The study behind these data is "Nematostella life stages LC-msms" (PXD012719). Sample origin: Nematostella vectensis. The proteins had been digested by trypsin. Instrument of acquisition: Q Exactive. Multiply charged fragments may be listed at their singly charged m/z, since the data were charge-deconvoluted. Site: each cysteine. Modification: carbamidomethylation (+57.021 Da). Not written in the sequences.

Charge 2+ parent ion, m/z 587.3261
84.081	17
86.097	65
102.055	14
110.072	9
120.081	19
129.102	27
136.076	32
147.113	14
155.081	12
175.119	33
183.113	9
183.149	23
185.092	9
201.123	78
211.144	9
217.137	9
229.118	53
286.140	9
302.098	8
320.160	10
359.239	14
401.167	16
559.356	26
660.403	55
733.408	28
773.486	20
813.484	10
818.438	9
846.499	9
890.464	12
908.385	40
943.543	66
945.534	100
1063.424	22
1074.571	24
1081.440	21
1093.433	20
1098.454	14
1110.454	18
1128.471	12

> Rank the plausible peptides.
VEGDITSIALR
Posterior probability: 0.99

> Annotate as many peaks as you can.
86.097 L/I immonium; 102.055 E immonium; 175.119 y1; 201.123 a2; 229.118 b2; 286.140 b3; 302.098 int. EGD; 359.239 y3; 401.167 b4; 559.356 y5; 660.403 y6; 773.486 y7; 945.534 y9; 1074.571 y10